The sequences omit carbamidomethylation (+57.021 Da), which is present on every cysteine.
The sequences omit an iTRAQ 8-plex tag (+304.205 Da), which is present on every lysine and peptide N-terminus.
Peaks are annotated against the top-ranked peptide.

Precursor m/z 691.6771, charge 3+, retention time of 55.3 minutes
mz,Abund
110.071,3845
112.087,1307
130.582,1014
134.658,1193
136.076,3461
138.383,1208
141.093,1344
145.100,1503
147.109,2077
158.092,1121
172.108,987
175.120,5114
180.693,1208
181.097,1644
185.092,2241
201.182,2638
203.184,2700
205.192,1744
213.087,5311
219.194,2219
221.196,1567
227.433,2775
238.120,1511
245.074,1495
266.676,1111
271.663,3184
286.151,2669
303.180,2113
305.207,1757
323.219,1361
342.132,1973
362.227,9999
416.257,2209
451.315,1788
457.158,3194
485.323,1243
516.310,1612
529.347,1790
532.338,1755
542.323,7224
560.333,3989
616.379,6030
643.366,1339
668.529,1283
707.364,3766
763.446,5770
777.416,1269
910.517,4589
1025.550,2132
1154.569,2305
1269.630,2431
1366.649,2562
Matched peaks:
175.120 y1
303.180 y2
416.257 y3
529.347 y4
616.379 y5
763.446 y6
910.517 y7
1025.550 y8
1154.569 y9
1269.630 y10
1366.649 y11
362.227 b1
560.333 b3
707.364 b4
158.092 y1-17
286.151 y2-17
542.323 b3-18
532.338 a3
185.092 int(PD-28)
213.087 int(PD)
342.132 int(PDE)
457.158 int(PDED)
112.087 imm. R-17
Proposed peptides:
1. GPTM(ox)PDEDFFSLIQR - 0.99
PTMs: oxidation on M4; Calculated mass: 2072.0191 Da; Precursor mass error: -4.7 ppm; Matched intensity: 61%; Backbone bonds with an ion: 13 of 14; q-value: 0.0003; Order taken from the database: P2-T3

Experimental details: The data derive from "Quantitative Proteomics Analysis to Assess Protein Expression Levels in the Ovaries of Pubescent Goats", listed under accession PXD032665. Sample: Capra hircus. Digestion of the proteins employed trypsin. Instrument | Q Exactive HF.